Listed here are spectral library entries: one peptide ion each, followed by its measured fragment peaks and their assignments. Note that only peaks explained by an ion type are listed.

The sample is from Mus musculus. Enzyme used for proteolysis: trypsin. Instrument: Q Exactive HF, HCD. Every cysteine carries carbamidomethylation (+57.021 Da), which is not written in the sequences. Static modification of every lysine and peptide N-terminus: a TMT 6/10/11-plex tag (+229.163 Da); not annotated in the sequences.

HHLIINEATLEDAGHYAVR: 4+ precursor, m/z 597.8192
102.055 11 imm(E)
110.072 90 imm(H)
112.087 10 imm(R-NH3)
136.076 19 imm(Y)
158.092 29 y1-NH3
175.119 87 y1
230.170 85 whole tag
244.093 24 DAG internal
252.648 57 b2 2+
309.190 42 b3 2+
315.130 10 NEA internal
339.234 12 a1
345.224 16 y3
365.732 21 b4 2+
367.229 81 b1
476.293 12 a2
504.288 100 b2
508.288 28 y4
543.817 8 b7 2+
617.372 30 b3
645.347 10 y5
702.369 22 y6
730.456 12 b4
773.405 46 y7
888.433 30 y8
1017.475 31 y9
1130.559 16 y10
1231.608 15 y11
Estimated confidence: confident, 98%

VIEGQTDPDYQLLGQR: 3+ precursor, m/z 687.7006
101.071 23 imm(Q)
102.055 15 imm(E)
136.076 63 imm(Y)
158.092 9 y1-NH3
175.119 40 y1
185.092 30 DP-CO internal
186.087 27 GQ internal
213.087 79 DP internal
217.082 9 TD internal
230.170 66 whole tag
286.151 7 y2-NH3
292.129 19 YQ internal
301.244 34 a1
303.178 6 y2
328.114 11 DPD internal
329.239 88 b1
343.172 12 y3-NH3
360.199 50 y3
376.150 17 PDY internal
405.213 9 YQL internal
407.156 7 DYQ internal
414.328 10 a2
442.323 89 b2
456.257 9 y4-NH3
473.283 46 y4
504.209 22 PDYQ internal
543.371 17 a3
571.365 100 b3
586.367 49 y5
610.376 6 b4-H2O
617.293 9 PDYQL internal
628.387 51 b4
697.398 12 y6-NH3
714.426 32 y6
728.451 18 a5
756.446 38 b5
857.493 8 b6
877.489 62 y7
972.521 47 b7
992.516 28 y8
1089.570 57 y9
1184.602 9 b9
Estimated confidence: confident, 99%

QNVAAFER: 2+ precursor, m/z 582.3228
102.055 8 imm(E)
112.087 15 imm(R-NH3)
120.081 59 imm(F)
158.092 16 y1-NH3
175.119 100 y1
214.119 9 NV internal
230.170 56 whole tag
249.123 8 FE-CO internal
277.118 11 FE internal
285.155 9 NVA internal
287.135 12 y2-NH3
304.162 7 y2
330.234 20 a1
356.192 6 NVAA internal
358.228 27 b1
434.203 14 y3-NH3
444.277 7 a2
451.230 5 y3
472.272 46 b2
522.267 10 y4
543.345 21 a3
571.340 43 b3
573.809 5 p-NH3 2+
593.304 17 y5
614.382 5 a4
642.377 61 b4
685.420 7 a5
692.372 11 y6
713.414 65 b5
789.389 5 y7-NH3
806.415 21 y7
832.487 6 a6
860.482 13 b6
989.526 4 b7
Estimated confidence: confident, 99%